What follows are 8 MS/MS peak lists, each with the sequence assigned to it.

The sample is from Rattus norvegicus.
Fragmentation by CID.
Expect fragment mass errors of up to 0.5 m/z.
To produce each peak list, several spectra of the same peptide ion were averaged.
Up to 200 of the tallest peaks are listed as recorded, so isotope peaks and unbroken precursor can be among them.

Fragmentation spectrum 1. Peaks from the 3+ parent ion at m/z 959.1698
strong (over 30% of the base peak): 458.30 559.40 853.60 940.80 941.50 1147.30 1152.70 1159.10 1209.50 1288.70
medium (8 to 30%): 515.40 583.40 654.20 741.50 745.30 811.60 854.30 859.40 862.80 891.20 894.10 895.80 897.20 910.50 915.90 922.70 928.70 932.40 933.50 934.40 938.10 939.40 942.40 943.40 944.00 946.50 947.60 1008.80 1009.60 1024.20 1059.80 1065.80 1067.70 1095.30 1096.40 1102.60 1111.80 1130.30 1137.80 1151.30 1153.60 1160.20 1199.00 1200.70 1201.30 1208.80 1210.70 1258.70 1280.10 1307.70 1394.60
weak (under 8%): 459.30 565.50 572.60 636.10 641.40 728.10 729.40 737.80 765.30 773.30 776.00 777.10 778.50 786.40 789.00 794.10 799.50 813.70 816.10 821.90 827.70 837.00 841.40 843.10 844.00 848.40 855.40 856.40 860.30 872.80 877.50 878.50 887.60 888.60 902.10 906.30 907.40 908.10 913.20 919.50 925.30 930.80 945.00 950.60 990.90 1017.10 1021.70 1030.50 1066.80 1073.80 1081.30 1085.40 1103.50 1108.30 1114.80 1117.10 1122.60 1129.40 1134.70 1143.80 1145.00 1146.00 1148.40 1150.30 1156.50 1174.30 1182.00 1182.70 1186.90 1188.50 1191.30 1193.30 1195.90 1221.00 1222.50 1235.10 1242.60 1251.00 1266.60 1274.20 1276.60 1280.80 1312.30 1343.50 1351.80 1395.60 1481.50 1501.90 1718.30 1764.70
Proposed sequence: EAVPSVAPSGLSGGGGAPGELIINWTPVSR
Confidence: almost certain
Other contenders: -
Share of listed intensity explained: 40%
Bonds covered: 14 of 29
Fragment ions: 458.30 (y4); 459.30 (y4 M+1); 559.40 (y5); 583.40 (b6); 741.50 (y13^2); 745.30 (y6); 853.60 (y17-H2O^2); 859.40 (y7); 860.30 (y7 M+1); 862.80 (y17^2); 891.20 (y18^2); 934.40 (y19^2); 1067.70 (y9-H2O or a12); 1111.80 (y23^2); 1134.70 (b13-H2O); 1147.30 (y24^2); 1152.70 (b13); 1153.60 (b13 M+1); 1159.10 (b25^2); 1199.00 (y10); 1200.70 (b26-H2O^2); 1209.50 (b14 or b26^2); 1266.60 (b15); 1288.70 (y27^2); 1307.70 (b28^2); 1394.60 (b17); 1395.60 (b17 M+1)

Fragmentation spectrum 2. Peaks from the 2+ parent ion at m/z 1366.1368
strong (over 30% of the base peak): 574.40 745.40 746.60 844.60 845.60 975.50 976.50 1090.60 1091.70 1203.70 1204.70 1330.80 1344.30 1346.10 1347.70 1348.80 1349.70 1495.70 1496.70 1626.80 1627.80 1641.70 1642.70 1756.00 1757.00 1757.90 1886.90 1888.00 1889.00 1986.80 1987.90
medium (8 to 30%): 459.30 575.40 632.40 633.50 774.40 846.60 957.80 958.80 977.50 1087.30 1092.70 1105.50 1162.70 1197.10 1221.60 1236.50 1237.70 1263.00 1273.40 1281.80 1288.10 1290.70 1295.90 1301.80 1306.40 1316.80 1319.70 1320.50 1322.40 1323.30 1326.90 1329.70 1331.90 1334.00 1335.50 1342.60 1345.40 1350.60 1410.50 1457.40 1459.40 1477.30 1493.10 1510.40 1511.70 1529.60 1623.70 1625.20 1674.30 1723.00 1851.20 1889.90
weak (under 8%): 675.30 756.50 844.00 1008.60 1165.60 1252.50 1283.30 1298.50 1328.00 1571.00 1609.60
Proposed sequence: APPTYDTVMEMEYLDMVLNETLR
Confidence: almost certain
Other contenders: -
Share of listed intensity explained: 52%
Bonds covered: 11 of 22
Fragment ions: 632.40 (y5); 633.50 (y5 M+1); 745.40 (y6); 844.60 (y7); 845.60 (b8); 846.60 (b8 M+1); 975.50 (y8); 1090.60 (y9); 1091.70 (y9 M+1); 1105.50 (b10); 1203.70 (y10); 1204.70 (y10 M+1); 1236.50 (b11); 1237.70 (b11 M+1); 1330.80 (y22^2); 1495.70 (y12); 1496.70 (y12 M+1); 1609.60 (y13-NH3); 1623.70 (b14-H2O); 1626.80 (y13); 1627.80 (y13 M+1); 1641.70 (b14); 1642.70 (b14 M+1); 1756.00 (y14); 1757.00 (b15); 1757.90 (b15 M+1); 1886.90 (y15); 1888.00 (y15 M+1); 1986.80 (b17); 1987.90 (b17 M+1)

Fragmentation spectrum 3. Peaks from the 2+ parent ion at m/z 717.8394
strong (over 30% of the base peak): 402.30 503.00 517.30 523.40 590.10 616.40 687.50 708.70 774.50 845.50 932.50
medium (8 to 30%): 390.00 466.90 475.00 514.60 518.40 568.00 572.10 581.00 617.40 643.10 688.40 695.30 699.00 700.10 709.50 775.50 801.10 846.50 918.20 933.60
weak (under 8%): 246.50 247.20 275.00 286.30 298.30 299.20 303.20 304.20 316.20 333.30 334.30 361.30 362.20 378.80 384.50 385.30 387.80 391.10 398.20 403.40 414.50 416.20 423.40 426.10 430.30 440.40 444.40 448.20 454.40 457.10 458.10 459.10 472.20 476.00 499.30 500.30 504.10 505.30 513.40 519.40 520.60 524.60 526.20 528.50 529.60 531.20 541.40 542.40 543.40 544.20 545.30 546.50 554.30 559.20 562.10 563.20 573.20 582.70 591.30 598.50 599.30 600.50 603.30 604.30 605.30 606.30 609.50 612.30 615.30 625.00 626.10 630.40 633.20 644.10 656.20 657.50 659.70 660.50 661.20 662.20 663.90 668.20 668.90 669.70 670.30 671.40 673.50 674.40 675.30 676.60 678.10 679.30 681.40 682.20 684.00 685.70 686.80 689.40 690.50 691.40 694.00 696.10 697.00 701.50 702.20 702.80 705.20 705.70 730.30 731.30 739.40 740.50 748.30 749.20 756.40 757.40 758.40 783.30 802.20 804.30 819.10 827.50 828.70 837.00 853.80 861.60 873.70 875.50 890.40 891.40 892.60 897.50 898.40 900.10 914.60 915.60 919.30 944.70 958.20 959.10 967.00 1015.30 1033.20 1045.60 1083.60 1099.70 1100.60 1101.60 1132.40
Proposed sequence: C[Pyro-carbamidomethyl]MDLSASAVDVKR
Confidence: almost certain
Other contenders: -
Share of listed intensity explained: 68%
Bonds covered: 10 of 12
Fragment ions: 275.00 (b2); 303.20 (y2); 387.80 (y7^2); 390.00 (b3); 391.10 (b3 M+1); 402.30 (y3); 403.40 (y3 M+1); 466.90 (y9^2); 500.30 (y4-NH3); 503.00 (b4); 504.10 (b4 M+1); 517.30 (y4); 518.40 (y4 M+1); 523.40 (y10^2); 572.10 (b5-H2O); 581.00 (y11^2); 590.10 (b5); 616.40 (y5); 617.40 (y5 M+1); 661.20 (b6); 662.20 (b6 M+1); 687.50 (y6); 688.40 (y6 M+1); 708.70 (precursor-H2O^2); 730.30 (b7-H2O); 731.30 (b7-H2O M+1); 748.30 (b7); 749.20 (b7 M+1); 756.40 (y7-H2O); 774.50 (y7); 775.50 (y7 M+1); 827.50 (y8-H2O); 845.50 (y8); 846.50 (y8 M+1); 890.40 (a9); 914.60 (y9-H2O); 915.60 (y9-H2O M+1); 932.50 (y9); 933.60 (y9 M+1); 1015.30 (b10-H2O)

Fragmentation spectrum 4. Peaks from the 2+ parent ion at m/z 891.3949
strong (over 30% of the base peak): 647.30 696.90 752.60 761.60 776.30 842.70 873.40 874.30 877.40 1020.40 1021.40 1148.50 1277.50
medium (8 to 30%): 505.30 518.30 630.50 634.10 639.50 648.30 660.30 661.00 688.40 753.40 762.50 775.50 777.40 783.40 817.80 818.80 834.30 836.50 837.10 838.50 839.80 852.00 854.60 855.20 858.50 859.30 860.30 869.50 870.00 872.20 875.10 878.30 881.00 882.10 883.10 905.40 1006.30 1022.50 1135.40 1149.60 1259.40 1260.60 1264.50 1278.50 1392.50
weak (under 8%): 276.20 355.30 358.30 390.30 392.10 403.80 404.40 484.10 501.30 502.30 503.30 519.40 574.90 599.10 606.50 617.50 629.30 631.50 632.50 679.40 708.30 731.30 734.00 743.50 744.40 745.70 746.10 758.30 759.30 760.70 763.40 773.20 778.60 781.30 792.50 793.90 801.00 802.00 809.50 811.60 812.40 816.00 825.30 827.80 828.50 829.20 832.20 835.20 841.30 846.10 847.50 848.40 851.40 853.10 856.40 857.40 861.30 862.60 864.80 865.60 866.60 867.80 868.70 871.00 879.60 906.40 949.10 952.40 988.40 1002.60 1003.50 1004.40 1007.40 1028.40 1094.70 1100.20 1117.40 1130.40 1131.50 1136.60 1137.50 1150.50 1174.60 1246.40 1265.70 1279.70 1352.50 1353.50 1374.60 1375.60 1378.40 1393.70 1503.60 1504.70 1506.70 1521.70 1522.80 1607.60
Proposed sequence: FLEDEKDEEENQTR
Confidence: almost certain
Other contenders: -
Share of listed intensity explained: 43%
Bonds covered: 12 of 13
Fragment ions: 276.20 (y2); 390.30 (b3); 505.30 (b4); 518.30 (y4); 519.40 (y4 M+1); 629.30 (y5-H2O); 639.50 (y10^2); 647.30 (y5); 648.30 (y5 M+1); 696.90 (y11^2); 758.30 (y6-H2O); 759.30 (y6-NH3); 761.60 (y12^2); 776.30 (y6); 777.40 (y6 M+1); 817.80 (y13^2); 859.30 (b7-H2O); 877.40 (b7); 878.30 (b7 M+1); 905.40 (y7); 906.40 (y7 M+1); 988.40 (b8-H2O); 1006.30 (b8); 1007.40 (b8 M+1); 1020.40 (y8); 1021.40 (y8 M+1); 1117.40 (b9-H2O); 1131.50 (y9-NH3); 1135.40 (b9); 1136.60 (b9 M+1); 1148.50 (y9); 1149.60 (y9 M+1); 1246.40 (b10-H2O); 1264.50 (b10); 1265.70 (b10 M+1); 1277.50 (y10); 1278.50 (y10 M+1); 1374.60 (y11-H2O); 1392.50 (y11); 1393.70 (y11 M+1); 1503.60 (y12-H2O); 1506.70 (b12); 1521.70 (y12); 1522.80 (y12 M+1); 1607.60 (b13)

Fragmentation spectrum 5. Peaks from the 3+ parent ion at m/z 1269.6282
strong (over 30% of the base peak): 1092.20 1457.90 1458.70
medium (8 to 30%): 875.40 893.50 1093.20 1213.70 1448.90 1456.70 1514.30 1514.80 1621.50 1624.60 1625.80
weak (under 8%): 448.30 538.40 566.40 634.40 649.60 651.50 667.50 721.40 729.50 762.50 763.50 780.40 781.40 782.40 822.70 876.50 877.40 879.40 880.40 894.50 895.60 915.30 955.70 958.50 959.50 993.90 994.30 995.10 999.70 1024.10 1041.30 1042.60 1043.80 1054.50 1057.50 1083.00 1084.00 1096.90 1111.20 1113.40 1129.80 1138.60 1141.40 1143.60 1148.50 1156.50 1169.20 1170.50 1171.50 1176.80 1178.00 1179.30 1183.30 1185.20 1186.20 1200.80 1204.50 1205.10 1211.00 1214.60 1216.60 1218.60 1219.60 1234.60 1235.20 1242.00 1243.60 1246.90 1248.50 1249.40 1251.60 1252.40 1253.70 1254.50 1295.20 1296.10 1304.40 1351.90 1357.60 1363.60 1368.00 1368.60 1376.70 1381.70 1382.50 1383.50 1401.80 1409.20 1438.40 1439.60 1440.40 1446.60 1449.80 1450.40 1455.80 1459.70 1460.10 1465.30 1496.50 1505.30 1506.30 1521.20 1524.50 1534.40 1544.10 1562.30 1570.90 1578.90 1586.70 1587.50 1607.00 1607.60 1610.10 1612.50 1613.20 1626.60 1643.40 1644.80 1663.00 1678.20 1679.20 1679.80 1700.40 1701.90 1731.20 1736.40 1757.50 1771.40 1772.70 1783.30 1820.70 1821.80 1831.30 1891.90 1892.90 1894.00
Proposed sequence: GGQPLLTLLPDIYGWPVASQNWEQTYGTSWTAEK
Confidence: almost certain
Other contenders: -
Share of listed intensity explained: 46%
Bonds covered: 14 of 33
Fragment ions: 721.40 (y6); 780.40 (b8); 781.40 (b8 M+1); 875.40 (b9-H2O); 879.40 (y8); 880.40 (y8 M+1); 893.50 (b9); 894.50 (b9 M+1); 958.50 (y16^2); 993.90 (y17^2); 1092.20 (y19^2); 1143.60 (y10); 1185.20 (y20^2); 1213.70 (y21^2); 1218.60 (b12); 1219.60 (b12 M+1); 1295.20 (y22^2); 1381.70 (b13); 1448.90 (y25-H2O^2); 1457.90 (y25^2); 1514.30 (y26^2); 1570.90 (y27^2); 1586.70 (y13); 1587.50 (y13 M+1); 1621.50 (y28^2); 1891.90 (b18); 1892.90 (b18 M+1)

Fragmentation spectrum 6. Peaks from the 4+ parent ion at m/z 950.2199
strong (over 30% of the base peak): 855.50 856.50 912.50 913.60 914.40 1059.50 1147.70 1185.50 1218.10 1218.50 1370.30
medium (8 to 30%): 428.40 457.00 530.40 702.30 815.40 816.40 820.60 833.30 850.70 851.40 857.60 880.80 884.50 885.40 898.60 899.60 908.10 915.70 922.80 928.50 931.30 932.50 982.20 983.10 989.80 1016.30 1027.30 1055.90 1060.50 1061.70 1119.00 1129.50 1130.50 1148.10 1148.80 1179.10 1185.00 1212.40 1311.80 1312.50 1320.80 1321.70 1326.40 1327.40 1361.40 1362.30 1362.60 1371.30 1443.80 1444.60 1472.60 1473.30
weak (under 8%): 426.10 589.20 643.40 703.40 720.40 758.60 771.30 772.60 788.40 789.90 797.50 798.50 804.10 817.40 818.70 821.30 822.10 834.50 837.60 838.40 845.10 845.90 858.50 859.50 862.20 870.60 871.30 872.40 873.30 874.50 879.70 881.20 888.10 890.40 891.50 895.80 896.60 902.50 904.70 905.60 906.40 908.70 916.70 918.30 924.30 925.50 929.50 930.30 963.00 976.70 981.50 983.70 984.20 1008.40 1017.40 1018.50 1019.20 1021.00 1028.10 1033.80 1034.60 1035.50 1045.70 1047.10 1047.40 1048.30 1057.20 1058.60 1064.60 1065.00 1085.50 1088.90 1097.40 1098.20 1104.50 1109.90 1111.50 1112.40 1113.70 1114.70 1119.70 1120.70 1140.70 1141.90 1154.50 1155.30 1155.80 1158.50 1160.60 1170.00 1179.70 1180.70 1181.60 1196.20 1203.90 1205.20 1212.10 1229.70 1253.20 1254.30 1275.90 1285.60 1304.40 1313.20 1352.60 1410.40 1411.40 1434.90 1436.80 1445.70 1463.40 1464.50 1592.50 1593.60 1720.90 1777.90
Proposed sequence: ENSIYLIGGSIPEEDDGKLYNTC[Carbamidomethyl]AVFGPDGNLLVK
Confidence: almost certain
Other contenders: -
Share of listed intensity explained: 34%
Bonds covered: 14 of 34
Fragment ions: 428.40 (y8^2); 457.00 (y9^2); 530.40 (y10^2); 643.40 (y6); 702.30 (b6-H2O); 720.40 (b6); 815.40 (b7-H2O); 816.40 (b7-NH3); 817.40 (b7-NH3 M+1); 833.30 (b7); 855.50 (y8); 856.50 (y8 M+1); 884.50 (y16^2 or y24^3); 890.40 (b8); 891.50 (b8 M+1); 912.50 (y9); 1016.30 (b19^2); 1034.60 (b10); 1035.50 (b10 M+1); 1059.50 (y10); 1060.50 (y10 M+1); 1119.00 (y31^3); 1129.50 (b11-H2O); 1130.50 (b11-H2O M+1); 1147.70 (b11); 1185.50 (y33^3); 1229.70 (y12); 1311.80 (b24-H2O^2); 1320.80 (b24^2); 1326.40 (y24^2); 1370.30 (b25^2); 1443.80 (b26^2); 1472.60 (b27^2 or y14-H2O)

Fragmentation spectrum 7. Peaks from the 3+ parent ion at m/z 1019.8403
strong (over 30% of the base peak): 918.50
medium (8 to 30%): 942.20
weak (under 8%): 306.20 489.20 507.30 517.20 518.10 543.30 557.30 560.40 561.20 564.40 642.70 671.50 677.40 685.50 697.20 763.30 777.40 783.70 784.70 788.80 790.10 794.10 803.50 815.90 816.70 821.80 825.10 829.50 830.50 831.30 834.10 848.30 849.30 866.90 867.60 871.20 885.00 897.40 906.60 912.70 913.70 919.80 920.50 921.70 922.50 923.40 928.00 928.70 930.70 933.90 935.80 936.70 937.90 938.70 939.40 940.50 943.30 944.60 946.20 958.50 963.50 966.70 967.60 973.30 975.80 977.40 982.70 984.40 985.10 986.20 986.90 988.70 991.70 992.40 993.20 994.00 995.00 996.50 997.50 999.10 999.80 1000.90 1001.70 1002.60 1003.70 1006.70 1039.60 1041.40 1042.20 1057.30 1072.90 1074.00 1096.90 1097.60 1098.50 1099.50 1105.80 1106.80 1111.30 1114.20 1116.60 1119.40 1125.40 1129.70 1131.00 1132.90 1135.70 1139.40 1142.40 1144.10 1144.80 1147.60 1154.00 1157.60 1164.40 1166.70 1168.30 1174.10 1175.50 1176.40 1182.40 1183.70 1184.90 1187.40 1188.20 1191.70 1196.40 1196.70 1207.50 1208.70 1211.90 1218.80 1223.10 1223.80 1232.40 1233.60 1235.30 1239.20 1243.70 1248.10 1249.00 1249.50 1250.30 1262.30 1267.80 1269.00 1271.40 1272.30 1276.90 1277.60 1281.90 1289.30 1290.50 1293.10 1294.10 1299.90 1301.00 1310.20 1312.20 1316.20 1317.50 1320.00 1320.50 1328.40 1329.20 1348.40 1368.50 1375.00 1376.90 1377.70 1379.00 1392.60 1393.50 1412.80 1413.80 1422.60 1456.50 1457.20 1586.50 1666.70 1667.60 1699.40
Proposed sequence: AYAPGGPAYQPVVEAFGTDILHQDGTINR
Confidence: highly likely
Other contenders: -
Share of listed intensity explained: 52%
Bonds covered: 4 of 28
Fragment ions: 918.50 (y26^3); 942.20 (y27^3); 1187.40 (y21^2); 1299.90 (y24^2)

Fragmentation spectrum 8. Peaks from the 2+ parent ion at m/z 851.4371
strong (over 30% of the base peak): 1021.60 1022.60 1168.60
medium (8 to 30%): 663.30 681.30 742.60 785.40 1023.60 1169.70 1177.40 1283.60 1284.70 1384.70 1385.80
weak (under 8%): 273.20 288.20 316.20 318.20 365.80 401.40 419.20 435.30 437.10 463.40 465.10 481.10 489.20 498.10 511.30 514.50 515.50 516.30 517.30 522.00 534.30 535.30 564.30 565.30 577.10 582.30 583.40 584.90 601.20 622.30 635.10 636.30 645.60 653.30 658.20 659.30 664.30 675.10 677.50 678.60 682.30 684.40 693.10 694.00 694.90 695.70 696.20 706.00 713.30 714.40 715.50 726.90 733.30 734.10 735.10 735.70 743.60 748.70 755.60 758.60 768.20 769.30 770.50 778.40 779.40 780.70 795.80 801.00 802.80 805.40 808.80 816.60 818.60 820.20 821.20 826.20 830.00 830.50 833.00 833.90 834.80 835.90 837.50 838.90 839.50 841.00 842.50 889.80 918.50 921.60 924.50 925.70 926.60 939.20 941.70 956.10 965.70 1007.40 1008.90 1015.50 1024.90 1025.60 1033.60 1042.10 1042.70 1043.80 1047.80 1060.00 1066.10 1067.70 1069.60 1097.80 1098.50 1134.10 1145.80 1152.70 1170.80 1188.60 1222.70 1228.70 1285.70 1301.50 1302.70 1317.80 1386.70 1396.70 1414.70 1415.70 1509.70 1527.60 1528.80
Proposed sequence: FAVTDFPSC[Carbamidomethyl]YLLLR
Confidence: almost certain
Other contenders: -
Share of listed intensity explained: 53%
Bonds covered: 11 of 13
Fragment ions: 288.20 (y2); 419.20 (b4); 514.50 (y4); 516.30 (b5-H2O); 517.30 (b5-H2O M+1); 534.30 (b5); 535.30 (b5 M+1); 653.30 (a6); 663.30 (b6-H2O); 664.30 (b6-H2O M+1); 677.50 (y5); 678.60 (y5 M+1); 681.30 (b6); 682.30 (b6 M+1); 742.60 (y12^2); 778.40 (b7); 779.40 (b7 M+1); 837.50 (y6); 924.50 (y7); 1021.60 (y8); 1022.60 (y8 M+1); 1168.60 (y9); 1169.70 (y9 M+1); 1188.60 (b10); 1283.60 (y10); 1284.70 (y10 M+1); 1301.50 (b11); 1302.70 (b11 M+1); 1384.70 (y11); 1385.80 (y11 M+1); 1414.70 (b12); 1415.70 (b12 M+1); 1509.70 (b13-H2O)